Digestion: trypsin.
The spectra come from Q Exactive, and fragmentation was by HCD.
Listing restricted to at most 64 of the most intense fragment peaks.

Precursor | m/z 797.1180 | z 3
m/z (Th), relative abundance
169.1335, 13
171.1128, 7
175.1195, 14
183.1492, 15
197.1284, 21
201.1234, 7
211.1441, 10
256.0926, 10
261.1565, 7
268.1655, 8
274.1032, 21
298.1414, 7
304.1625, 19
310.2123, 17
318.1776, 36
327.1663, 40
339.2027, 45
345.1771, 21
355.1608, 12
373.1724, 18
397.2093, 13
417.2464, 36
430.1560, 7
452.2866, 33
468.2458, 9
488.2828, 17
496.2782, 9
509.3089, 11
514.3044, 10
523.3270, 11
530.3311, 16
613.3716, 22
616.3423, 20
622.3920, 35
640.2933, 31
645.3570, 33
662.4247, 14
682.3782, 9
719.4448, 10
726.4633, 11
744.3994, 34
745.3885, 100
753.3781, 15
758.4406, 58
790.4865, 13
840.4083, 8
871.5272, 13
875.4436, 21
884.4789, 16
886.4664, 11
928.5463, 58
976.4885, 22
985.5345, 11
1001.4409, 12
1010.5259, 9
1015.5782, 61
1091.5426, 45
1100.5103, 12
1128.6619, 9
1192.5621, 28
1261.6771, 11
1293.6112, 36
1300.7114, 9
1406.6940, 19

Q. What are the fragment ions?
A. {"261.1565": "y2 +NK", "318.1776": "y3 +G", "417.2464": "y4 +V", "530.3311": "y5 +L", "645.3570": "y6 +D", "758.4406": "y7 +I", "871.5272": "y8 +I", "928.5463": "y9 +G", "1015.5782": "y10 +S", "1128.6619": "y11 +L", "1300.7114": "y13 +GD", "884.4789": "y18++", "171.1128": "b2 +AV", "268.1655": "b3 +P", "509.3089": "b5 +IQ", "622.3920": "b6 +L", "719.4448": "b7 +P", "1261.6771": "b13", "310.2123": "int. VPI", "339.2027": "int. PIQ", "373.1724": "int. GDLS", "452.2866": "int. PIQL", "468.2458": "int. PIGAE", "662.4247": "int. PIQLPI"}

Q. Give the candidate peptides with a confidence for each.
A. {"AVPIQLPIGAEGDLSGIIDLVGNK": "firm, 99%"}

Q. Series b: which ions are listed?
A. b2, b3, b5, b6, b7 and b13.